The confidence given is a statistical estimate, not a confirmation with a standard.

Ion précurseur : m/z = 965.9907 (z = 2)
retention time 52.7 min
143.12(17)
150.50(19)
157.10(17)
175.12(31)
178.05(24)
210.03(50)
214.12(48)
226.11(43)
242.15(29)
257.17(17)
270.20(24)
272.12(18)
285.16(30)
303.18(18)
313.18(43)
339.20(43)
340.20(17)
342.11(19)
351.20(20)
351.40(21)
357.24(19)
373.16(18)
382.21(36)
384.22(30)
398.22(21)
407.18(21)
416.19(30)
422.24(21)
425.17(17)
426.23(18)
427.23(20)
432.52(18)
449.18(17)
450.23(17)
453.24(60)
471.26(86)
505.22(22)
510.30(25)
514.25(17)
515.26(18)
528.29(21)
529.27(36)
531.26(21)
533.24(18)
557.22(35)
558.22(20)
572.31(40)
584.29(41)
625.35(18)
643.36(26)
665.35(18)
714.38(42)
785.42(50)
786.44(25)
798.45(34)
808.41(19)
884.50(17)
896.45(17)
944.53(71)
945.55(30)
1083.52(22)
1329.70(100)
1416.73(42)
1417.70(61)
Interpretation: VAAAAMSPSGGFVAAATPAGAR (0.99)
Modifications: none | Error: -3.2 ppm | Bond coverage: 13 of 21
Labelled peaks:
143.12,a2
175.12,y1
214.12,internal-AAA
242.15,b3
285.16,internal-AAAA
303.18,y3
313.18,b4
384.22,b5
471.26,y5
515.26,b6
572.31,y6
584.29,b7-H2O
625.35,y7-H2O
643.36,y7
665.35,y15++
714.38,y8
785.42,y9
884.50,y10
1329.70,y15
1416.73,y16

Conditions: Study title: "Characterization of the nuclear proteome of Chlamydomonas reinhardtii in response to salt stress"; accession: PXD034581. Sample: Chlamydomonas reinhardtii. Nuclei isolated and nuclear proteins extracted (CelLytic PN kit); DTT reduction, iodoacetamide alkylation, trypsin digestion, C18 STAGE-tip desalting; nanoLC (Acquity, BEH130 C18, 85 min gradient) with CaptiveSpray on a Q-TOF maXis 3G, LC-MS/MS. Recorded for this sample: strain: CC-503 cw92 mt+; material: cells; extract: nuclear proteins; medium: TAP medium; time: 24 h. The peptides come from proteins digested with trypsin. MS instrument: maXis.